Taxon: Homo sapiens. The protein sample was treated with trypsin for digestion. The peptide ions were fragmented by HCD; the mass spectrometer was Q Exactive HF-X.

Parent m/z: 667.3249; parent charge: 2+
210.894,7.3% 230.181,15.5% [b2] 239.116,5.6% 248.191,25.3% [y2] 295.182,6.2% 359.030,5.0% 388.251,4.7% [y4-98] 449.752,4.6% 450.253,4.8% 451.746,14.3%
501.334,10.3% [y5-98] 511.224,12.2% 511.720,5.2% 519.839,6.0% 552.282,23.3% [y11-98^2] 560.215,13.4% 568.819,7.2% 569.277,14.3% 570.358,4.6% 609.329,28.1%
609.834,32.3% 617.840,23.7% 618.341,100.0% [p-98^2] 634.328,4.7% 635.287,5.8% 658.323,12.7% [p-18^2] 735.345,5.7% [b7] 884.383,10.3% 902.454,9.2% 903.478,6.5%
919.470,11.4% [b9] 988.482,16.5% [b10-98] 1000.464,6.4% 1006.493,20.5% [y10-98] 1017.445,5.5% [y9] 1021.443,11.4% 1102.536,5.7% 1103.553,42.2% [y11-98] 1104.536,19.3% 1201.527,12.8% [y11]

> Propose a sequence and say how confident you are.
K(+4.03)PSDSTDLAS(+79.97)PK(+4.03) [90%]

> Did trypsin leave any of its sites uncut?
There are none.

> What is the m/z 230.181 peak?
That's b2 at m/z 230.181, in other words the first 2 residues (KP), charge 1+.

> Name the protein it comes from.
Transcription factor E2F7 (E2F7, Q96AV8), residues 629 to 640.

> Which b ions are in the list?
b2, b7 and b9.